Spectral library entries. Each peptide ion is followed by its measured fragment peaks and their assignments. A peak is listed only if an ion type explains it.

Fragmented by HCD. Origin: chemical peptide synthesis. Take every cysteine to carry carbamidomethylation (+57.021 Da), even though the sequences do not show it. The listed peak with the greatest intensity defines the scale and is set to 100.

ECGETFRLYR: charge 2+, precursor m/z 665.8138
112.087 4 <immonium R-NH3>
133.043 2 <immonium C(cam)>
136.076 5 <immonium Y>
158.093 3 <y1-NH3>
175.119 35 <y1>
187.071 5 <GE internal>
218.060 2 <CG internal>
262.086 4 <a2>
272.070 10 <b2-H2O>
290.081 8 <b2>
321.155 4 <y2-NH3>
329.091 9 <b3-H2O>
338.182 8 <y2>
347.103 6 <b3>
377.721 2 <y5^2+>
428.246 17 <y6^2+>
451.267 11 <y3>
458.136 3 <b4-H2O>
521.279 7 <y8^2+>
559.181 3 <b5-H2O>
590.342 10 <y4-NH3>
592.287 2 <y9-H2O^2+>
592.782 6 <y9-NH3^2+>
601.293 51 <y9^2+>
656.810 100 <prec-H2O^2+>
737.409 13 <y5-NH3>
838.459 18 <y6-NH3>
862.353 3 <b7-H2O>
880.360 3 <b7>
965.452 2 <a8>
967.493 5 <y7-NH3>
975.430 3 <b8-H2O>
993.449 3 <b8>
1024.522 19 <y8-NH3>
1041.540 2 <y8>
1128.513 7 <a9>
1138.502 2 <b9-H2O>
1156.512 11 <b9>
Confidence: secure

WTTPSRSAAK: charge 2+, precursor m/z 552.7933
129.102 20 <y1-H2O>
130.086 16 <y1-NH3>
147.113 18 <y1>
159.092 86 <immonium W>
185.092 6 <PS internal>
218.150 6 <y2>
260.139 14 <a2>
270.123 25 <b2-H2O>
288.134 12 <b2>
358.706 19 <y7^2+>
371.171 20 <b3-H2O>
400.225 16 <y8-H2O^2+>
409.229 12 <y8^2+>
459.753 4 <y9^2+>
544.280 12 <prec-NH3^2+>
570.300 6 <PSRSAA internal>
619.352 7 <y6>
698.396 8 <y7-H2O>
699.380 10 <y7-NH3>
716.404 100 <y7>
799.444 6 <y8-H2O>
800.430 7 <y8-NH3>
817.453 69 <y8>
870.408 3 <b8-NH3>
887.443 4 <b8>
900.487 5 <y9-H2O>
901.479 4 <y9-NH3>
918.500 54 <y9>
941.446 4 <b9-NH3>
958.476 7 <b9>
Confidence: secure